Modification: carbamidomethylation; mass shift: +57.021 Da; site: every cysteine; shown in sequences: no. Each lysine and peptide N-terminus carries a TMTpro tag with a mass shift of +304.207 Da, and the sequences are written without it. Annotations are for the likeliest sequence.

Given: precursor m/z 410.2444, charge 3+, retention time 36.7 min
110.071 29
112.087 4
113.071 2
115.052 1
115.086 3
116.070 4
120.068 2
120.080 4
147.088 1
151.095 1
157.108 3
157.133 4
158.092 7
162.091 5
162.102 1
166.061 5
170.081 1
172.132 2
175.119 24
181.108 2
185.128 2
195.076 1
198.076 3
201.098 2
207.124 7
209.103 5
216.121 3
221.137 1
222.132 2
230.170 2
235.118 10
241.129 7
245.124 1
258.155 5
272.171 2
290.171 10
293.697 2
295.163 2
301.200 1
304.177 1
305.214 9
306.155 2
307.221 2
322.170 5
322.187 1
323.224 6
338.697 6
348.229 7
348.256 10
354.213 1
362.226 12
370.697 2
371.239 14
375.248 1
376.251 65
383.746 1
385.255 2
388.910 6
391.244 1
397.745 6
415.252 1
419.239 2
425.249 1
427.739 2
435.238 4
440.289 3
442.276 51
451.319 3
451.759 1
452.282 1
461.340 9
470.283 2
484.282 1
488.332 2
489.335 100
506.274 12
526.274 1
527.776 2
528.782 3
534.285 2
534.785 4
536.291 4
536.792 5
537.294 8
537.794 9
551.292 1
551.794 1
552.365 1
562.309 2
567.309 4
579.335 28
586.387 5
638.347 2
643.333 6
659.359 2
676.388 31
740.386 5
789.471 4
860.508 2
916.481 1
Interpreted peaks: 175.119 y1 | 435.238 y3 | 506.274 y4 | 643.333 y5 | 322.170 y5^2 | 740.386 y6 | 370.697 y6^2 | 376.251 b1 | 489.335 b2 | 586.387 b3 | 362.226 b4^2 | 397.745 b5^2 | 157.108 y1-H2O | 158.092 y1-NH3 | 258.155 y2-CH4SO | 371.239 y3-CH4SO | 442.276 y4-CH4SO | 245.124 y4-NH3^2 | 579.335 y5-CH4SO | 290.171 y5-CH4SO^2 | 676.388 y6-CH4SO | 338.697 y6-CH4SO^2 | 789.471 y7-CH4SO | 348.256 a1 | 461.340 a2 | 388.910 p-CH4SO^3 | 157.133 int AI-CO | 181.108 int HA-CO | 185.128 int AI | 207.124 int PH-CO | 209.103 int HA | 235.118 int PH | 306.155 int PHA | 322.187 int HAI | 419.239 int LPHA | 110.071 imm. H | 112.087 imm. R-NH3 | 305.214 intact tag
Peptide call: ALPHAIM[Oxidation]R
Confidence: highly likely, 95%
Theoretical neutral mass: 1227.7083 Da | Error: +2.5 ppm | Cleavages seen: 6 of 7 | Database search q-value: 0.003 | Termini: one end was not made by the enzyme

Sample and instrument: Material from Homo sapiens was analysed. Proteolysis was carried out with trypsin. Run on Orbitrap Exploris 480, fragmented with HCD.